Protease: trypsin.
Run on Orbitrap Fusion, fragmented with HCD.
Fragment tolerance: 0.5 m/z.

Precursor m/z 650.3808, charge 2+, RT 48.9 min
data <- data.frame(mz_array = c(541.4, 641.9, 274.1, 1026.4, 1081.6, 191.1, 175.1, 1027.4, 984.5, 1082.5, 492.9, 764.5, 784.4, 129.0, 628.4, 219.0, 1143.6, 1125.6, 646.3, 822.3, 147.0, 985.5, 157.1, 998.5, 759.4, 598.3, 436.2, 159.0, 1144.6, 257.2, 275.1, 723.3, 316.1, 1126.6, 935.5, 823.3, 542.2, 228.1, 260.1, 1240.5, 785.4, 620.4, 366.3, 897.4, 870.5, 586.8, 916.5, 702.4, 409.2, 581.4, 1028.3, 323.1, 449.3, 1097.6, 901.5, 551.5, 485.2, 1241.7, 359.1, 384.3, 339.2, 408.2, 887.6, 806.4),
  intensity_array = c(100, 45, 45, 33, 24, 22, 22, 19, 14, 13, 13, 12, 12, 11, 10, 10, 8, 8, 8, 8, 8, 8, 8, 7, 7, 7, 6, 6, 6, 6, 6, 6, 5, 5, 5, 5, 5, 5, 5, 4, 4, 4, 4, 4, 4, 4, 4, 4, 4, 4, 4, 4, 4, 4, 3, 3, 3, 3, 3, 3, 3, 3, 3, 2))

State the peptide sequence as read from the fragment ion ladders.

Precursor record: m/z 650.3808 | charge 2+ | neutral mass 1298.747 Da.

y ions in order from the C-terminus, measured from water plus a proton (19.018):
y1 175.1: +156.1 = R
y2 274.1: +99.0 = V
y? 702.4: +428.3 = a gap that this step does not resolve
y? 916.5: +214.1 = a mass that would fit D + V, or L/I + T
y? 1143.6: +227.1 = a mass that would fit A + R, or K/Q + V, or L/I + N
Subtracting the last y ion from MH+: 156.2 = R

b ions, from the N-terminus, starting at a proton (1.007):
b? 384.3: +383.3 = a gap that this step does not resolve
b? 485.2: +100.9 = T
b? 598.3: +113.1 = L/I
b? 784.4: +186.1 = W
b? 897.4: +113.0 = L/I
b? 1026.4: +129.0 = E
b? 1125.6: +99.2 = V
Delta (MH+ - H2O - last b): 156.1 = R

Sequence with mass gaps: R[227.1]TLWLEVR. Each L may be isoleucine.

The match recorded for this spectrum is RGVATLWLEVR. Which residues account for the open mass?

GVA accounts for the 227.1 gap (calc. 227.127).
The whole peptide comes to 1298.746 Da, against 1298.747 measured.

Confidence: 99%
Fragment matches: 175.1 -> y1; 274.1 -> y2; 702.4 -> y5; 408.2 -> y6 2+; 916.5 -> y7; 1143.6 -> y10; 384.3 -> b4; 485.2 -> b5; 598.3 -> b6; 784.4 -> b7; 897.4 -> b8; 1026.4 -> b9; 1125.6 -> b10; 157.1 -> y1-H2O; 257.2 -> y2-NH3; 581.4 -> b6-NH3; 129.0 -> a1; 998.5 -> a9; 1097.6 -> a10; 159.0 -> Imm-W; 785.4 -> b7 isotope; 1027.4 -> b9 isotope; 1144.6 -> y10 isotope